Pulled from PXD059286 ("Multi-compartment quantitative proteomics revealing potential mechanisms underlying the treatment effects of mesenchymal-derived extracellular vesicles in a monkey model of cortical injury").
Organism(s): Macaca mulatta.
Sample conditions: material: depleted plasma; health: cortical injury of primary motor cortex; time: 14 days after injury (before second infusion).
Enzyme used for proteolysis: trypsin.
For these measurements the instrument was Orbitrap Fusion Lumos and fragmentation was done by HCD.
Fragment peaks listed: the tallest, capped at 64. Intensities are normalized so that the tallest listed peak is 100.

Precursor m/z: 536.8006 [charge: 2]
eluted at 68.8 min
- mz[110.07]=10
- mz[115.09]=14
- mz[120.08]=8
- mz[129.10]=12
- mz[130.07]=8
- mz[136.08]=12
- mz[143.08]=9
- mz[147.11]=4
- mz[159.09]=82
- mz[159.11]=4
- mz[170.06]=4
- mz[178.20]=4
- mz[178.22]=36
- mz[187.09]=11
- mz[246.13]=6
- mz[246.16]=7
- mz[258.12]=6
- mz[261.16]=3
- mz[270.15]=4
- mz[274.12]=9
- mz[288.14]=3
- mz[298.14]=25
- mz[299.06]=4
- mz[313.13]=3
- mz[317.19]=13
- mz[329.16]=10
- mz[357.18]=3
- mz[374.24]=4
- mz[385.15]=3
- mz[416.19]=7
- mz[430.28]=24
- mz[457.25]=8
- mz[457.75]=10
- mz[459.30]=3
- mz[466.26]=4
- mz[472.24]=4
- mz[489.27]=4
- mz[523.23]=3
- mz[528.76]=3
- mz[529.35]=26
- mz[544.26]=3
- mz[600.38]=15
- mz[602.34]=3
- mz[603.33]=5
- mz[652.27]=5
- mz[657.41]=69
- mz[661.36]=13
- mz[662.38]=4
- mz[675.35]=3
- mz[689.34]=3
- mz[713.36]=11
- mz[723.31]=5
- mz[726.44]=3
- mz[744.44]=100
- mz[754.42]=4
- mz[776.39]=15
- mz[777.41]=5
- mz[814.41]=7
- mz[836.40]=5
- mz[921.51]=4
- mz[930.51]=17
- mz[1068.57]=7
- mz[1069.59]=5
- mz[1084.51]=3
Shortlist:
#1 AAWSGAVLAGR[+14.0157] (prob. 0.90)
Modified residues: methylation on R11
Molecular formula: C48H77N15O13
Theoretical neutral mass: 1071.5825 Da
Precursor mass error: +3.8 ppm
Backbone bonds with an ion: 8 of 10
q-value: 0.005
Residues the ladder does not order: G10-R11
Ions assigned:
a(2)	115.09
b(2)	143.08
imm. W	159.09
internal WS-CO	246.13
y(2)	246.16
internal AW	258.12
internal WS	274.12
y(3)	317.19
b(3)	329.16
b(4)	416.19
y(4)	430.28
y(9)-NH3^2	457.25
y(5)	529.35
b(6)	544.26
y(6)	600.38
y(7)	657.41
y(8)	744.44
y(9)	930.51